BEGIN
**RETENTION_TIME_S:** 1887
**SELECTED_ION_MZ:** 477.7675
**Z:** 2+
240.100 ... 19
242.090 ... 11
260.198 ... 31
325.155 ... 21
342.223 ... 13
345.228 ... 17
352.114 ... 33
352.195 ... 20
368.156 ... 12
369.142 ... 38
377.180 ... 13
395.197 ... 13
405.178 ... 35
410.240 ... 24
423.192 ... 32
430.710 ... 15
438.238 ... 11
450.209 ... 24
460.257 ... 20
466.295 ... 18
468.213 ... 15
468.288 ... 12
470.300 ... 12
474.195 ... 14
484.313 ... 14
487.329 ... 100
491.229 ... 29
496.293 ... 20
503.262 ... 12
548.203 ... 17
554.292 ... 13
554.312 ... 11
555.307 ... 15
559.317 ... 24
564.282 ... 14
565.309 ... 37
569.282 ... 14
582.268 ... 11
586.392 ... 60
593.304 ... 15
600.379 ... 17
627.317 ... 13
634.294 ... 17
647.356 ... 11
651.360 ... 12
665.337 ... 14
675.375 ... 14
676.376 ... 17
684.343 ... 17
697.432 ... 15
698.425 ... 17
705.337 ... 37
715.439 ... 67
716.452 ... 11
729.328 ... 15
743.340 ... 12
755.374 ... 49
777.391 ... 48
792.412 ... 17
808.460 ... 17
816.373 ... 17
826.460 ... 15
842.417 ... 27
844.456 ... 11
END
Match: [Glu->pyro-Glu]-EQEVNILK 50%
Measured neutral mass: 953.520 Da
Assignments: b2 at 240.100; y2 at 260.198; b3-NH3 at 352.114; b3 at 369.142; b4-H2O at 450.209; b4 at 468.213; y4-NH3 at 470.300; y4 at 487.329; y5 at 586.392; y6-H2O at 697.432; y6 at 715.439; y7-NH3 at 826.460

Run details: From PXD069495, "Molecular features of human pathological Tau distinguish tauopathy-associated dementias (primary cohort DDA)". The specimen is from Homo sapiens. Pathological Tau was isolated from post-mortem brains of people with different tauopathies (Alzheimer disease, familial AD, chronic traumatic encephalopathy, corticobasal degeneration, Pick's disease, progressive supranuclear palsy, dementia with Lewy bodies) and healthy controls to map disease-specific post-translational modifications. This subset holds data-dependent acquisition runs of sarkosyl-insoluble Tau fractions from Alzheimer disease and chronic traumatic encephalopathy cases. Sample conditions: material: cerebral cortex; clinical group: chronic traumatic encephalopathy; extract: sarkosyl-insoluble fraction. Protease: trypsin. Analysis was carried out on timsTOF Pro.